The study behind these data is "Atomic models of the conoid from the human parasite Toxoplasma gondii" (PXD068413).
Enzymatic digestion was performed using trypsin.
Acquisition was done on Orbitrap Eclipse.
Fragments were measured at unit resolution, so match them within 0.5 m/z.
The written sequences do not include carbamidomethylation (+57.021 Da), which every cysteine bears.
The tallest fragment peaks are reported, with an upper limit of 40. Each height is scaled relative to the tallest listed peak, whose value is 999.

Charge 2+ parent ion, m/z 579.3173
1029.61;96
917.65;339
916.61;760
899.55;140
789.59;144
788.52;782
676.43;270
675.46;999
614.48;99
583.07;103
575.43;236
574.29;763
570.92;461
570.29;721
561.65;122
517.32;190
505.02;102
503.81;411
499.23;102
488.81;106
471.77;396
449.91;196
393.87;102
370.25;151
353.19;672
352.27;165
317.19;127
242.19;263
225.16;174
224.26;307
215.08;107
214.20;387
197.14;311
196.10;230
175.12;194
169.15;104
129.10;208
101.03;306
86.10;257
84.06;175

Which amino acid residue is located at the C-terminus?
Arginine (R).

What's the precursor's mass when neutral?
1156.620 Da, which is the difference m/z − 1.00728 multiplied by 2.

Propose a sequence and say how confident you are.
{"QLQLTGAEAAR": "99%"}

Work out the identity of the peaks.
{"175.12": "y1", "317.19": "y3", "517.32": "y5", "574.29": "y6", "675.46": "y7", "788.52": "y8", "916.61": "y9", "1029.61": "y10", "242.19": "b2", "370.25": "b3", "499.23": "y5-H2O", "899.55": "y9-NH3", "449.91": "y9-H2O 2+", "224.26": "b2-H2O", "352.27": "b3-H2O", "353.19": "b3-NH3", "101.03": "a1", "214.20": "a2", "570.29": "parent-H2O 2+", "86.10": "imm(L/I)", "575.43": "y6 iso1", "676.43": "y7 iso1", "789.59": "y8 iso1", "917.65": "y9 iso1"}

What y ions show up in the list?
y1, y3, y5, y6, y7, y8, y9 and y10.